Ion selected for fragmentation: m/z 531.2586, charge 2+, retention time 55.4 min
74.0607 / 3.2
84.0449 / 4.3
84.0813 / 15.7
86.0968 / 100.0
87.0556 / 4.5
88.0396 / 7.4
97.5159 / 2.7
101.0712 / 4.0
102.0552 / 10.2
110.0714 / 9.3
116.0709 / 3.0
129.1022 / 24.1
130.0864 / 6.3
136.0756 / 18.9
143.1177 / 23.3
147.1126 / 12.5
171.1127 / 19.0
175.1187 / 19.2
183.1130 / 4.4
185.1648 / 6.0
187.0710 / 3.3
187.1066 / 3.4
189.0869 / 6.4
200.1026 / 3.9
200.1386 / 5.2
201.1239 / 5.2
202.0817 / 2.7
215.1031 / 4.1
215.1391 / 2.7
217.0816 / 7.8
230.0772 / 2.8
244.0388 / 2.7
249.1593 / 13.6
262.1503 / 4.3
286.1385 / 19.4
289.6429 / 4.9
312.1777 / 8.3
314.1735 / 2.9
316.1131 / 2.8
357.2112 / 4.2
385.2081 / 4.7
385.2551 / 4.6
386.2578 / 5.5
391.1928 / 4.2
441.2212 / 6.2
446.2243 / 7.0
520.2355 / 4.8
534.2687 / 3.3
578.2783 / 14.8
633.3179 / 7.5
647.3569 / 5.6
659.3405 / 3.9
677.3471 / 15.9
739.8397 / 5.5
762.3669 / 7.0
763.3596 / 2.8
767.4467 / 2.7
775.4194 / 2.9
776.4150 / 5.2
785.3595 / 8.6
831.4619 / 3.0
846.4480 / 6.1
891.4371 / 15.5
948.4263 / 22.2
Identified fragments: imm. L/I 86.0968; a2 143.1177; y8 948.4263; y1 175.1187; b2 171.1127; imm. E 102.0552; y5 633.3179; y6 762.3669; y4 520.2355; imm. E-18 84.0449; y2 262.1503; y3 391.1928; internal GEE 316.1131
Best match: IGEELEESR
Confidence in the match: 0.99
Calculated monoisotopic mass: 1060.5037 Da
Precursor mass error: -1.0 ppm
Bonds covered: 8 of 8
Measured neutral mass: 1060.503 Da
Order not fixed by the main ion series: none

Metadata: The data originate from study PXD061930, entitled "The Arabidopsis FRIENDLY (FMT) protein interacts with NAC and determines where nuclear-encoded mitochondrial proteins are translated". Sample from Arabidopsis thaliana. Conditions of this sample: material: seedlings; time: 8 days growth, 6 h biotin labelling; medium: liquid medium; extract: streptavidin-purified biotinylated proteins, on-bead trypsin digest. The protease used was trypsin. The experiment used Q Exactive Plus as its mass spectrometer.